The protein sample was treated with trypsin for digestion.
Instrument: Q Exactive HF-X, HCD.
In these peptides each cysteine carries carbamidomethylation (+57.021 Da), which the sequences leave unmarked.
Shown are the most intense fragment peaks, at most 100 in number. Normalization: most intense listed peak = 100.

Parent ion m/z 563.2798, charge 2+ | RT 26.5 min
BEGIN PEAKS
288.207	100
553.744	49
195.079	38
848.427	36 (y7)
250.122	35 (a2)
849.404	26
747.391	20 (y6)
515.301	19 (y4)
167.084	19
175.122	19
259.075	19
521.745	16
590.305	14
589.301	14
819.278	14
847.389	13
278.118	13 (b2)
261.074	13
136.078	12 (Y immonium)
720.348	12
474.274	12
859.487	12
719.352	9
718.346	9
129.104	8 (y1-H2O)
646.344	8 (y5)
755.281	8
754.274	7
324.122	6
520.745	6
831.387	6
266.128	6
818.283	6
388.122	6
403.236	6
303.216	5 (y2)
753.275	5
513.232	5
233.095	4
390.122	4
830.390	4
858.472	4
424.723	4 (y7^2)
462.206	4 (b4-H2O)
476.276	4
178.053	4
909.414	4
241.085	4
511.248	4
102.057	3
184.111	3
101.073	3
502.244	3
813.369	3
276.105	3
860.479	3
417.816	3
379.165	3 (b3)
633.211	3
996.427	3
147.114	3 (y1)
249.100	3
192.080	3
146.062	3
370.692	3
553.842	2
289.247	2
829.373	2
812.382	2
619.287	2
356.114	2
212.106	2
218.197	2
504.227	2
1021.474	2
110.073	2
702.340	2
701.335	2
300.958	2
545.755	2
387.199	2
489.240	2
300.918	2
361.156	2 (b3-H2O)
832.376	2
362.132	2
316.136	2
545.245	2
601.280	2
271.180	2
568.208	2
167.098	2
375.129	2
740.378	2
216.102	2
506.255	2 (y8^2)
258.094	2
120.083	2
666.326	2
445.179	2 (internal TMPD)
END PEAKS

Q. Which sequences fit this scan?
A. NYTTMPDRK, very high

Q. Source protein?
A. Probable potassium transport system protein Kup (kup, A0AAW9JWQ3, Carnobacterium maltaromaticum), residues 588 to 596.

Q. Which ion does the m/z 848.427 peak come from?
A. mz=848.427; ion=y7; description=the last 7 residues (TTMPDRK), charge 1+

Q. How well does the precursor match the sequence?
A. The m/z should be 563.2715 in theory, so the error is +14.7 ppm.

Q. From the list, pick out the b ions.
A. b2 and b3.